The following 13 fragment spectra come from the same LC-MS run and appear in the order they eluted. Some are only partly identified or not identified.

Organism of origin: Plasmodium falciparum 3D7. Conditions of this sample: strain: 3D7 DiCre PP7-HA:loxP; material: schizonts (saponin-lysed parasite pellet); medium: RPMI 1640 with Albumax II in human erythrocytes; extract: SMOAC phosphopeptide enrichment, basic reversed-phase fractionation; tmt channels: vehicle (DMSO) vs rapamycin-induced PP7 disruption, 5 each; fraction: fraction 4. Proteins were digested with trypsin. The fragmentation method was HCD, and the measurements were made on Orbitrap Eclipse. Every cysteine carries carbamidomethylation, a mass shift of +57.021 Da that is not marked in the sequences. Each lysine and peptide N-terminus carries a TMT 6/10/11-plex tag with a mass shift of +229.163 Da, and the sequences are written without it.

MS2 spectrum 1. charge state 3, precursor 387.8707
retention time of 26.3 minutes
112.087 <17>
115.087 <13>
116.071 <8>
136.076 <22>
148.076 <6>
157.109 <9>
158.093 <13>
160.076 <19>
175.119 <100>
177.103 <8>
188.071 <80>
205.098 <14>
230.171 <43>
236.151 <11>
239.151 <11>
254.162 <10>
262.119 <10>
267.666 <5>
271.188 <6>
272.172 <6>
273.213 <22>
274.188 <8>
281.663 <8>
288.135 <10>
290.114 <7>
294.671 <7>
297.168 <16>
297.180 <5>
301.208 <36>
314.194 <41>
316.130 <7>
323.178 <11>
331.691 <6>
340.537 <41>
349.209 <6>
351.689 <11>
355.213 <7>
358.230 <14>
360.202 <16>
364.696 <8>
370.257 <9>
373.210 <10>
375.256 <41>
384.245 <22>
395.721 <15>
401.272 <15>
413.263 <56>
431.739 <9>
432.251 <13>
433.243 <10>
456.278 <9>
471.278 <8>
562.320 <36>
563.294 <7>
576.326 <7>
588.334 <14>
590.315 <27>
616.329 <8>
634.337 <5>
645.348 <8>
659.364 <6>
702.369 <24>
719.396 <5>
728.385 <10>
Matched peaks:
- 175.119: y1
- 413.263: y3-NH3
- 230.171: intact tag
- 314.194: y2-NH3
- 301.208: b1
- 273.213: a1
- 136.076: imm Y
- 384.245: b2-H2O
- 112.087: imm R-NH3
- 158.093: y1-NH3
- 157.109: y1-H2O
- 471.278: b3-H3PO4
- 576.326: y4-NH3
- 355.213: precursor-H3PO4(3+)
- 331.691: y5-H3PO4(2+)
- 634.337: b4-H3PO4
- 297.180: y4(2+)
Plausible peptides:
1) ATS(ph)YVRR - moderate, 70%
2) AT(ph)SYVRR - very weak, 20%
Protein match: Cation/H+ antiporter (PF3D7_0603500, C6KSN3)
Species: Plasmodium falciparum

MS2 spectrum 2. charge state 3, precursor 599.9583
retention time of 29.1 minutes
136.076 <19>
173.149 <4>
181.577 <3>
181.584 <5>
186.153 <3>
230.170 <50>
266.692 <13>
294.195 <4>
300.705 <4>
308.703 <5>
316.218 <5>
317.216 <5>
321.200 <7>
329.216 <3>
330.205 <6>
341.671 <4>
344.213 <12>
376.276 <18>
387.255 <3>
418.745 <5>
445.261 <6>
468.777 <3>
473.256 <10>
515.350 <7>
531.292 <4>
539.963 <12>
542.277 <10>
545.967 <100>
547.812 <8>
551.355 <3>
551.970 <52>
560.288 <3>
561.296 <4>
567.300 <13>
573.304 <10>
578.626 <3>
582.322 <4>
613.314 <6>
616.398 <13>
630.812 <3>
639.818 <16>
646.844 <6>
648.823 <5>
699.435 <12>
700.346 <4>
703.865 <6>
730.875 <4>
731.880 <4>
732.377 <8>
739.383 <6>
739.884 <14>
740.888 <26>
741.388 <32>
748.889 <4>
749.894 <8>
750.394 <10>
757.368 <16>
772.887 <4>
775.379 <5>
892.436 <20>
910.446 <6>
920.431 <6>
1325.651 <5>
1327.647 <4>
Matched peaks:
- 230.170: intact tag
- 136.076: imm Y
- 376.276: y1
- 757.368: b6-H3PO4
- 266.692: y2(2+)
- 567.300: precursor-H3PO4(3+)
- 616.398: y3-NH3
- 344.213: b1
- 473.256: b2
- 542.277: b3-H2O
- 515.350: y2-NH3
- 445.261: a2
- 920.431: b7-H3PO4
- 613.314: b4-H2O
- 316.218: a1
- 317.216: y3(2+)
- 308.703: y3-NH3(2+)
- 700.346: b5-H3PO4
- 578.626: precursor-CH4SO(3+)
- 560.288: b3
Plausible peptides:
1) NESAS(ph)GYM(ox)TRK - weak, 55%
2) NES(ph)ASGYM(ox)TRK - very weak, 25%
3) NESASGY(ph)M(ox)TRK - very weak, 15%
Protein match: Gamma-tubulin complex component, putative (PF3D7_1443600, Q8IL35)
Species: Plasmodium falciparum

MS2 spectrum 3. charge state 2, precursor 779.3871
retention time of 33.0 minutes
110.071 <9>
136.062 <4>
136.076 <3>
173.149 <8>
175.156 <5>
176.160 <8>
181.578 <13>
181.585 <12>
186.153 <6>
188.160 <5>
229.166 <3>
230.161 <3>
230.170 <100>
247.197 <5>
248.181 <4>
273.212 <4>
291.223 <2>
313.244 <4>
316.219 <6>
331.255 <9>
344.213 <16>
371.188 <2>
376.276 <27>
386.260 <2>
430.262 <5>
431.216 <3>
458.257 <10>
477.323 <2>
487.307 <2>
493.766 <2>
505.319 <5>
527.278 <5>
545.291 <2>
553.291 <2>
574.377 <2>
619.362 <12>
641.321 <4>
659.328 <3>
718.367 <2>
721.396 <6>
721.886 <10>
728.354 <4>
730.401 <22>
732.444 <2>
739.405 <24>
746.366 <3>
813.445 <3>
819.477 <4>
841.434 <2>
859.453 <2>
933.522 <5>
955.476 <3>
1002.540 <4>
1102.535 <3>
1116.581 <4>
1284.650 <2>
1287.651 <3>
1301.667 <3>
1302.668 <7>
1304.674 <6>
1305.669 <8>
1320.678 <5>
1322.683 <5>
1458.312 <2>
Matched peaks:
- 230.170: intact tag
- 376.276: y1
- 730.401: precursor-H3PO4(2+)
- 344.213: b1
- 619.362: y3
- 458.257: b2
- 316.219: a1
- 505.319: y2
- 430.262: a2
- 933.522: y6
- 527.278: b3-H3PO4
- 1002.540: y7-H3PO4
- 819.477: y5
- 641.321: b4-H3PO4
- 728.354: b5-H3PO4
- 1116.581: y8-H3PO4
- 955.476: b7-H3PO4
- 732.444: y4
- 841.434: b6-H3PO4
- 487.307: y2-H2O
Plausible peptides:
1) NNS(ph)NSINEK - strong, 95%
2) NNSNS(ph)INEK - very weak, 5%
Molecular formula: C55[13C]8H107N16[15N]2O25P
Theoretical neutral mass: 1556.7601 Da
Protein match: Uncharacterized protein (PF3D7_0318500, O77372)
Species: Plasmodium falciparum

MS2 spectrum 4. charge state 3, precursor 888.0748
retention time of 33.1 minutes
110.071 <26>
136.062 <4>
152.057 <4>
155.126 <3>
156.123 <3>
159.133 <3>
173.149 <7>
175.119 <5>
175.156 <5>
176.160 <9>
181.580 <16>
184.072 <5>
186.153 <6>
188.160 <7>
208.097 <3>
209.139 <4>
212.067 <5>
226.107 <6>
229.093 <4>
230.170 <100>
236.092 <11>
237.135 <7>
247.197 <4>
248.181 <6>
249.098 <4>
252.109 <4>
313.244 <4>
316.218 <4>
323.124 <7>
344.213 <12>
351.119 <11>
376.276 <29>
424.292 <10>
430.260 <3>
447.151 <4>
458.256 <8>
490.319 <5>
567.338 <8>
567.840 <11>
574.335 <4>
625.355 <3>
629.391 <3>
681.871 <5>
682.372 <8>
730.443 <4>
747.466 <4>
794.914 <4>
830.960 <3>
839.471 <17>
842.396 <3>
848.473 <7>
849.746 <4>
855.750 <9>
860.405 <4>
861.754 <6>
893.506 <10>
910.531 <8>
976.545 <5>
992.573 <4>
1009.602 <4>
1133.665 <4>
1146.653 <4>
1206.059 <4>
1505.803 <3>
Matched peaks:
- 230.170: intact tag
- 376.276: y1
- 110.071: imm H
- 344.213: b1
- 893.506: y5-NH3
- 458.256: b2
- 910.531: y5
- 682.372: y9(2+)+i
- 681.871: y9(2+)
- 730.443: y4-NH3
- 992.573: y6-NH3
- 316.218: a1
- 1009.602: y6
- 747.466: y4
- 1146.653: y7
- 629.391: y3-NH3
- 430.260: a2
- 842.396: b6-H3PO4
Plausible peptides:
1) NNS(ph)SNNMNDSEHVYTNRK - weak, 50%
2) NNSS(ph)NNMNDSEHVYTNRK - weak, 45%
Protein match: Uncharacterized protein (PF3D7_1435600, Q8ILA8)
Species: Plasmodium falciparum

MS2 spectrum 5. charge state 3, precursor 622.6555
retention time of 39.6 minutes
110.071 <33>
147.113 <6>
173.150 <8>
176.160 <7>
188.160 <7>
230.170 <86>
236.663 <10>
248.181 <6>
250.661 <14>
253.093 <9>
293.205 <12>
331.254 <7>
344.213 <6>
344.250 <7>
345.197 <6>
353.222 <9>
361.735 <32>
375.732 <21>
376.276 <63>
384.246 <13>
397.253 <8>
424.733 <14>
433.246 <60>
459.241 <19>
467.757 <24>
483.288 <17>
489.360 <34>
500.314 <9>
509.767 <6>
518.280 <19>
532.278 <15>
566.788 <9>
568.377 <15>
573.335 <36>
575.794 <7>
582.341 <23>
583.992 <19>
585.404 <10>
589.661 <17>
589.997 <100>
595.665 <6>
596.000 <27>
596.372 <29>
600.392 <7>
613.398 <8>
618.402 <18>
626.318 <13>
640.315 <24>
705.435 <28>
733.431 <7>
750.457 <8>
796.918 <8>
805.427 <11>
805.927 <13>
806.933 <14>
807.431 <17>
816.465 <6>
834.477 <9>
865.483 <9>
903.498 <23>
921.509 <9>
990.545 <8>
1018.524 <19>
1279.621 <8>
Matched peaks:
- 589.997: precursor-H3PO4(3+)
- 230.170: intact tag
- 376.276: y1
- 433.246: b5(2+)
- 489.360: y2
- 110.071: imm H
- 596.372: b3-NH3
- 705.435: y4
- 467.757: b6-H3PO4(2+)
- 640.315: b9-H3PO4(2+)
- 903.498: y6-H3PO4
- 375.732: b4(2+)
- 1018.524: y7-H3PO4
- 618.402: y3
- 483.288: b2-NH3
- 532.278: b7-H3PO4(2+)
- 250.661: b2(2+)
- 424.733: b5-NH3(2+)
- 585.404: a3
- 500.314: b2
- 353.222: y4(2+)
- 865.483: b5
- 834.477: y5
- 253.093: int. HD
- 1279.621: b9-H3PO4
- 750.457: b4
- 613.398: b3
- 575.794: b8-H3PO4(2+)
- 600.392: y3-H2O
- 733.431: b4-NH3
- 509.767: y7-H3PO4(2+)
- 816.465: y5-H2O
- 344.213: y4-H2O(2+)
Plausible peptides:
1) RNIHDS(ph)ESEIK - very strong, 98%
Molecular formula: C70[13C]8H131N20[15N]2O28P
Theoretical neutral mass: 1864.9450 Da
Protein match: PIPK domain-containing protein (PF3D7_1412400, Q8ILX0)
Species: Plasmodium falciparum

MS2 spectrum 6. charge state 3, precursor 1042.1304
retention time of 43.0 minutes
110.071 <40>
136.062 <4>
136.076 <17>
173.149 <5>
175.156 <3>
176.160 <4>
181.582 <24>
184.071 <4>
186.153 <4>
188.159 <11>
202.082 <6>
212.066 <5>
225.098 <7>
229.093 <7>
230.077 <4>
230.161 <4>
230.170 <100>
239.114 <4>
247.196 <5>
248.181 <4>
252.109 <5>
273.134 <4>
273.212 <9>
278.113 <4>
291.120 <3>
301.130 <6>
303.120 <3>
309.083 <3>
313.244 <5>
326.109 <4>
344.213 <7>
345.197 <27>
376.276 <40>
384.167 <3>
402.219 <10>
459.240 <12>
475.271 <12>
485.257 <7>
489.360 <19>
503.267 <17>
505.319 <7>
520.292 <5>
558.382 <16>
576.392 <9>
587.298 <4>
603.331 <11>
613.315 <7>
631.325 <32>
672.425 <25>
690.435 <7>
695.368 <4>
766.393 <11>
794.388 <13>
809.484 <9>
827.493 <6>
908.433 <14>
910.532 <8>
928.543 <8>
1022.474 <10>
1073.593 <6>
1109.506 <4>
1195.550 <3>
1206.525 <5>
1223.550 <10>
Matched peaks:
- 230.170: intact tag
- 376.276: y1
- 110.071: imm H
- 631.325: b4
- 345.197: b1
- 672.425: y4-H2O
- 489.360: y2
- 136.076: imm Y
- 503.267: b3
- 558.382: y3-H2O
- 908.433: b6
- 794.388: b5
- 475.271: a3
- 603.331: a4
- 766.393: a5
- 1022.474: b7
- 402.219: b2
- 1223.550: b9
- 576.392: y3
- 809.484: y5-H2O
- 910.532: y6-H3PO4
- 690.435: y4
- 613.315: b4-H2O
- 225.098: int. SH
- 229.093: int. NN
- 485.257: b3-H2O
- 301.130: int. HY
- 827.493: y5
- 202.082: int. NS
- 1073.593: y7-H3PO4
- 1206.525: b9-NH3
- 252.109: int. HN
- 273.134: int. HY-CO
- 1109.506: b8
- 278.113: int. YN
- 184.071: int. NS-H2O
- 230.077: int. ND
- 1195.550: a9
Plausible peptides:
1) DGTQYNNSNYNDNSHYT(ph)HNSLK - weak, 50%
2) DGTQYNNSNYNDNS(ph)HYTHNSLK - very weak, 35%
3) DGTQYNNSNYNDNSHYTHNS(ph)LK - very weak, 10%
4) DGTQYNNSNY(ph)NDNSHYTHNSLK - very weak, 5%
Protein match: Putative E3 ubiquitin-protein ligase protein PFF1365c (PFF1365c, C6KTB7)
Species: Plasmodium falciparum

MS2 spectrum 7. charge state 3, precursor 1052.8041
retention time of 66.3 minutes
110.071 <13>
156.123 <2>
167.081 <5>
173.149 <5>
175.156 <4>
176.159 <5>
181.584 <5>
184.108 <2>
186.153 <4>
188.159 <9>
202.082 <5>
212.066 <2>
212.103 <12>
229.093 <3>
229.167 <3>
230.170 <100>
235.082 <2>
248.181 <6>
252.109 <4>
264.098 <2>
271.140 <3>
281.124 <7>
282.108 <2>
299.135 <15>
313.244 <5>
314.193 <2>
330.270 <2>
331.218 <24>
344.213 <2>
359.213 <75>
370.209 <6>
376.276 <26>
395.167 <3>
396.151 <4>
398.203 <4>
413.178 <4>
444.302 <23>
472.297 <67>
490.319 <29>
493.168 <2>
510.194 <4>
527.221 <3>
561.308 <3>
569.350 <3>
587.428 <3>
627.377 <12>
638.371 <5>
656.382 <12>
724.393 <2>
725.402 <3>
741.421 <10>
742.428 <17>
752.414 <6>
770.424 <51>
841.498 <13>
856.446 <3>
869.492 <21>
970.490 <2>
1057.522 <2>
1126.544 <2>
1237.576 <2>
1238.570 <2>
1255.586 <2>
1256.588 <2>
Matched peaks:
- 230.170: intact tag
- 359.213: b1
- 472.297: b2
- 770.424: b5
- 490.319: y2
- 376.276: y1
- 331.218: a1
- 444.302: a2
- 869.492: b6
- 742.428: a5
- 299.135: int. PSN
- 841.498: a6
- 110.071: imm H
- 656.382: b4
- 212.103: int. PN
- 627.377: y3
- 741.421: y4
- 281.124: int. PSN-H2O
- 752.414: b5-H2O
- 638.371: b4-H2O
- 202.082: int. SN
- 252.109: int. NH
- 398.203: int. PSNV
- 569.350: b3
- 229.093: int. NN
- 856.446: y5
- 1126.544: y8-H3PO4
- 1256.588: y9-H3PO4+i
- 184.108: int. PN-CO
- 1255.586: y9-H3PO4
- 314.193: y3(2+)
- 970.490: y6
- 1057.522: y7
- 724.393: y4-NH3
Plausible peptides:
1) EIPSNVPNS(ph)NNLTNES(ph)SNDNHNK - weak, 60%
2) EIPSNVPNSNNLT(ph)NES(ph)SNDNHNK - very weak, 20%
3) EIPSNVPNS(ph)NNLT(ph)NESSNDNHNK - very weak, 10%
Protein match: Uncharacterized protein (PF3D7_1021700, Q8IJI6)
Species: Plasmodium falciparum

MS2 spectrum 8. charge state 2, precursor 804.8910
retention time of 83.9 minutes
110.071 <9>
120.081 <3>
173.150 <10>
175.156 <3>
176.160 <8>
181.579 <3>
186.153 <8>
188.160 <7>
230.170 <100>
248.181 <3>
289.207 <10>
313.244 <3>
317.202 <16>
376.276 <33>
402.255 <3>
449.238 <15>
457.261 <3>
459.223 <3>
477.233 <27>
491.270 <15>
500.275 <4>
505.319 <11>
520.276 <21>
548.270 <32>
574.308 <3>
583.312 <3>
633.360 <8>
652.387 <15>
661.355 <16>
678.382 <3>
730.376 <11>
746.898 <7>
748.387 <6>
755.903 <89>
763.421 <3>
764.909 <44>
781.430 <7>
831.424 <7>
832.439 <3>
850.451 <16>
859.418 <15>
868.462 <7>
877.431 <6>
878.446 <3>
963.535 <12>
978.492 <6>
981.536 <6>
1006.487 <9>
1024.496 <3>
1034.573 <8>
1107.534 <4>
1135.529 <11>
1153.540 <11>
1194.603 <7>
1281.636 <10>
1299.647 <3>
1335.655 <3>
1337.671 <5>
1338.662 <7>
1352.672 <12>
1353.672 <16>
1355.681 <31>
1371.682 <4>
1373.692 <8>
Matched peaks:
- 230.170: intact tag
- 755.903: precursor-H3PO4(2+)
- 376.276: y1
- 548.270: b3
- 477.233: b2
- 520.276: a3
- 317.202: b1
- 661.355: b4
- 850.451: y5-H3PO4
- 652.387: y3
- 859.418: b6-H3PO4
- 449.238: a2
- 963.535: y6-H3PO4
- 505.319: y2
- 1135.529: b8-H3PO4
- 730.376: b5-H3PO4
- 289.207: a1
- 1006.487: b7-H3PO4
- 633.360: a4
- 1034.573: y7-H3PO4
- 781.430: y4
- 1194.603: y8-H3PO4
- 459.223: b2-H2O
- 763.421: y4-H2O
- 120.081: imm F
Plausible peptides:
1) SCAIS(ph)EFEK - very strong, 99%
Molecular formula: C61[13C]8H112N13[15N]2O24PS
Theoretical neutral mass: 1607.7672 Da
Protein match: Uncharacterized protein (PF3D7_1345400, A0A5K1K9F6)
Species: Plasmodium falciparum

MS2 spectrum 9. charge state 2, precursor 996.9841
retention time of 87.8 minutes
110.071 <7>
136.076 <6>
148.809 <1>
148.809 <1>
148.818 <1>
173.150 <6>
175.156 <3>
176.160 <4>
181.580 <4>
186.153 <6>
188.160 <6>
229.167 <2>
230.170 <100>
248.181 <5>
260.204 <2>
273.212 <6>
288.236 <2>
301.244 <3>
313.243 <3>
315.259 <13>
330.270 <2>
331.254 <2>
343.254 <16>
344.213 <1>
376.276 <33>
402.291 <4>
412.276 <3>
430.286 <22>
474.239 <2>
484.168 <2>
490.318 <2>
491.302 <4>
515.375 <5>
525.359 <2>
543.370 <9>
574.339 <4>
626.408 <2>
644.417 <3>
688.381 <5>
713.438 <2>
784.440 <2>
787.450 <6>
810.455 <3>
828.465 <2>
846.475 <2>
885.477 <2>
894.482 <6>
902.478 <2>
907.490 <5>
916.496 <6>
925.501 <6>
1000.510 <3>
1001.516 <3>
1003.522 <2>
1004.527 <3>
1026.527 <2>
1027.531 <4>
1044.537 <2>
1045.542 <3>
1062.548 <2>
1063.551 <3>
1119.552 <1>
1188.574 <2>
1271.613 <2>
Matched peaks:
- 230.170: intact tag
- 376.276: y1
- 430.286: b2
- 343.254: b1
- 315.259: a1
- 543.370: b3
- 787.450: y5-CH4SO
- 688.381: y4-CH4SO
- 515.375: a3
- 402.291: a2
- 574.339: y3-CH4SO
- 491.302: y2
- 644.417: b4
- 412.276: b2-H2O
- 846.475: b6
- 525.359: b3-H2O
- 828.465: b6-H2O
- 1044.537: b8-H3PO4
- 902.478: y6-CH4SO
- 626.408: b4-H2O
- 713.438: b5-H2O
Plausible peptides:
1) LSLTSDT(ph)DVNM(ox)DK - moderate, 80%
2) LSLTS(ph)DTDVNM(ox)DK - very weak, 20%
Protein match: Intron-binding protein aquarius, putative (PF3D7_1352700, Q8IDH3)
Species: Plasmodium falciparum

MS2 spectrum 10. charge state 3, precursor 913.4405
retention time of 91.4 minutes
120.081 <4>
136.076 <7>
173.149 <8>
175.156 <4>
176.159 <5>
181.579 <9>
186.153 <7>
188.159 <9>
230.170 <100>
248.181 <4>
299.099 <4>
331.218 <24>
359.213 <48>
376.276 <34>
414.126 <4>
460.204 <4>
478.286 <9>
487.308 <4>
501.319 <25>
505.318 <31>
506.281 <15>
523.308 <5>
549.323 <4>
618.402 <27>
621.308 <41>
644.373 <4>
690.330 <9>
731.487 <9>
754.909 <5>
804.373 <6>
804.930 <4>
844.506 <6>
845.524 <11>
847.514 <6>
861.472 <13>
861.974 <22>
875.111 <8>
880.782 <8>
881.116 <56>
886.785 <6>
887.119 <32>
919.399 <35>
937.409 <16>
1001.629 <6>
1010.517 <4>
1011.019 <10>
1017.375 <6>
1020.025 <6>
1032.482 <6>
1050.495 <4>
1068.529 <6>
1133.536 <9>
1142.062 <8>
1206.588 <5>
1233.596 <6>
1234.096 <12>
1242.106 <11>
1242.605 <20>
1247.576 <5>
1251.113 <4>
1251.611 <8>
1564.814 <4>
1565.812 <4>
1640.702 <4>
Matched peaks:
- 230.170: intact tag
- 359.213: b1
- 621.308: b3
- 919.399: b6-H3PO4
- 376.276: y1
- 505.318: y2
- 618.402: y3
- 501.319: y6(2+)
- 331.218: a1
- 861.974: y12(2+)+i
- 506.281: b2
- 861.472: y12(2+)
- 845.524: y5
- 1011.019: y15-H3PO4(2+)+i
- 731.487: y4
- 1133.536: b8-H3PO4
- 690.330: b4-H3PO4
- 478.286: a2
- 880.782: precursor-H3PO4(3+)
- 136.076: imm Y
- 1001.629: y6
- 804.373: b5-H3PO4
- 1017.375: b6
- 1032.482: b7-H3PO4
- 1247.576: b9-H3PO4
- 1010.517: y15-H3PO4(2+)
- 1050.495: y15-H2O(2+)
- 120.081: imm F
- 804.930: y11(2+)
- 487.308: y2-H2O
Plausible peptides:
1) EFDS(ph)NDITNYNDRNIIEK - very strong, 99%
Molecular formula: C109[13C]8H183N28[15N]2O43P
Theoretical neutral mass: 2737.3002 Da
Protein match: Uncharacterized protein (PF3D7_0306100, O97243)
Species: Plasmodium falciparum

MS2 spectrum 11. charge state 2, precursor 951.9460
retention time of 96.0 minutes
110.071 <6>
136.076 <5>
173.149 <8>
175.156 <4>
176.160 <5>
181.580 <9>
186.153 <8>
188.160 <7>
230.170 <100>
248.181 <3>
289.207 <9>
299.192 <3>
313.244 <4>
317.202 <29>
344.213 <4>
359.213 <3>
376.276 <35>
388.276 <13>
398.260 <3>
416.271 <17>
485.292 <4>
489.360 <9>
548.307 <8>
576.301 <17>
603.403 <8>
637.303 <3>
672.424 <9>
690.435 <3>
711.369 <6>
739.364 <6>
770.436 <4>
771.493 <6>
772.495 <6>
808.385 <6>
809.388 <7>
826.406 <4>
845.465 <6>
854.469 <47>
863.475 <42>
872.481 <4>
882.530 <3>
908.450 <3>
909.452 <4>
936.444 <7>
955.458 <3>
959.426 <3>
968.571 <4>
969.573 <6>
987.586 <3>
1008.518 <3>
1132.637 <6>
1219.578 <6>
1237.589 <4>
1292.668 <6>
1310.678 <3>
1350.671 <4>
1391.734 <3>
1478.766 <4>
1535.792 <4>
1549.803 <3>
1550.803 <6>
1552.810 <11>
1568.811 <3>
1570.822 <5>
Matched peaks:
- 230.170: intact tag
- 376.276: y1
- 317.202: b1
- 416.271: b2
- 576.301: b3
- 388.276: a2
- 289.207: a1
- 672.424: y4-H3PO4
- 489.360: y2
- 548.307: a3
- 603.403: y3
- 936.444: b6-H3PO4
- 808.385: b5-H3PO4
- 772.495: y5-H3PO4+i
- 739.364: b4
- 771.493: y5-H3PO4
- 711.369: a4
- 136.076: imm Y
- 398.260: b2-H2O
Plausible peptides:
1) SVCYS(ph)QVS(ph)NLK - very strong, 99%
Molecular formula: C70[13C]8H131N17[15N]2O29P2S
Theoretical neutral mass: 1901.8765 Da
Protein match: Uncharacterized protein (PF3D7_1435600, Q8ILA8)
Species: Plasmodium falciparum

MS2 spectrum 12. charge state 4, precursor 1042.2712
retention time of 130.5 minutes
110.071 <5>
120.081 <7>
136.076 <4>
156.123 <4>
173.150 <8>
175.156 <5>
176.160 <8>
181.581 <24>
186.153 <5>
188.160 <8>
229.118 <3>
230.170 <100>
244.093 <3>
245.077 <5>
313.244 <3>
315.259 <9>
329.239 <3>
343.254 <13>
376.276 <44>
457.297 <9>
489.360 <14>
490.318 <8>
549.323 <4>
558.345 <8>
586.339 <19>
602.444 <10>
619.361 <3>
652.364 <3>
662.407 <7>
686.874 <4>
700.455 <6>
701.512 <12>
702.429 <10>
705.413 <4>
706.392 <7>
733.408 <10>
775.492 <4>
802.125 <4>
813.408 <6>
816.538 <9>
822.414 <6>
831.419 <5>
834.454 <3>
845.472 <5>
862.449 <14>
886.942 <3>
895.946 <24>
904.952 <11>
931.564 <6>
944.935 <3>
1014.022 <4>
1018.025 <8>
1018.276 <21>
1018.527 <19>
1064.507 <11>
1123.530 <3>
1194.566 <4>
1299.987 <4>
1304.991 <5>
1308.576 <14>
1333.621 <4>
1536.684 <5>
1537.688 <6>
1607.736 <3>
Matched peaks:
- 230.170: intact tag
- 376.276: y1
- 586.339: b3
- 1308.576: b9
- 862.449: b5
- 489.360: y2
- 343.254: b1
- 701.512: y4
- 1064.507: b7
- 702.429: y8(2+)
- 602.444: y3
- 733.408: b4
- 457.297: b2
- 315.259: a1
- 816.538: y5
- 558.345: a3
- 120.081: imm F
- 931.564: y6
- 1537.688: b11+i
- 1536.684: b11
- 705.413: a4
- 834.454: y15(3+)
Plausible peptides:
1) LNEFESDEDIDELS(ph)ESKEDKDDDVLIK - weak, 50%
2) LNEFESDEDIDELSES(ph)KEDKDDDVLIK - weak, 50%
Protein match: Replication factor C subunit 1 (PF3D7_0219600, O96271)
Species: Plasmodium falciparum

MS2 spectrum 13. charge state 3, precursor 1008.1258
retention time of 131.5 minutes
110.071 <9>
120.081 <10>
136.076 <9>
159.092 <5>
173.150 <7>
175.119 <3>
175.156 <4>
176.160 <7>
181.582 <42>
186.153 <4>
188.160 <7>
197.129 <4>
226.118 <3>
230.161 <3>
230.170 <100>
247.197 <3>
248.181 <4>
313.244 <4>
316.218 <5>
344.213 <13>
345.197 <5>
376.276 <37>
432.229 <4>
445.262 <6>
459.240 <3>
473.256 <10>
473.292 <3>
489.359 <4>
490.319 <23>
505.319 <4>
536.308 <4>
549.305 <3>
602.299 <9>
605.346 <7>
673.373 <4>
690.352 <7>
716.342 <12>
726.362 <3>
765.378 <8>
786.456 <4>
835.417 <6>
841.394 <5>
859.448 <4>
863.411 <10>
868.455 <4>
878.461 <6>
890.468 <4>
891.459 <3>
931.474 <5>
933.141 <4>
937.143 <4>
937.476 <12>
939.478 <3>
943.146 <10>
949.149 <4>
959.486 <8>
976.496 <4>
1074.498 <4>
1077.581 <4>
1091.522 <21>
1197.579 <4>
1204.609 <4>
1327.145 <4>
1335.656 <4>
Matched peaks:
- 230.170: intact tag
- 376.276: y1
- 490.319: y2
- 1091.522: b7
- 344.213: b1
- 716.342: b4
- 120.081: imm F
- 863.411: b5
- 473.256: b2
- 602.299: b3
- 136.076: imm Y
- 765.378: y4
- 605.346: y3
- 835.417: a5
- 445.262: a2
- 878.461: y5
- 316.218: a1
- 1197.579: y8-H3PO4
- 1074.498: b7-NH3
- 976.496: b6
- 1204.609: b8
- 473.292: y2-NH3
Plausible peptides:
1) NEENFLDLS(ph)SIRSS(ph)YLCDNK - very weak, 25%
2) NEENFLDLS(ph)SIRS(ph)SYLCDNK - very weak, 20%
3) NEENFLDLSS(ph)IRSS(ph)YLCDNK - very weak, 20%
4) NEENFLDLSS(ph)IRS(ph)SYLCDNK - very weak, 20%
Protein match: Triose or hexose phosphate/phosphate translocator, putative (PF3D7_1218400, Q8I5M4)
Species: Plasmodium falciparum